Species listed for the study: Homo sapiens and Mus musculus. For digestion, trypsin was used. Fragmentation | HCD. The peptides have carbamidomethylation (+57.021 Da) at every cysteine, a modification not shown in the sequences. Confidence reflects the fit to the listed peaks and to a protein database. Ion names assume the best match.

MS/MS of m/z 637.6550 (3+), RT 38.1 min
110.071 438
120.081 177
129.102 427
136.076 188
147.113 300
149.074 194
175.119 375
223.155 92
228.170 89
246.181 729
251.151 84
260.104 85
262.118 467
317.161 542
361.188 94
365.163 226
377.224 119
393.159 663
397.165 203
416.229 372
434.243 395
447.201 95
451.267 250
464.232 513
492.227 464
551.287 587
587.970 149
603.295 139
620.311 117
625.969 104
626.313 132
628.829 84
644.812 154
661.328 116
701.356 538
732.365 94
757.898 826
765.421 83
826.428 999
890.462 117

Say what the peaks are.
y1 (175.12); y5 (661.33); y6 (732.37); y11(2+) (644.81); y12(2+) (701.36); y13(2+) (757.90); y14(2+) (826.43); y14(3+) (551.29); y15(2+) (890.46); b2 (260.10); b3 (397.17); Imm-H (110.07); Imm-F (120.08)

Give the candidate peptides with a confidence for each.
MQHLIAREAEAAMFHR
ID confidence: 99%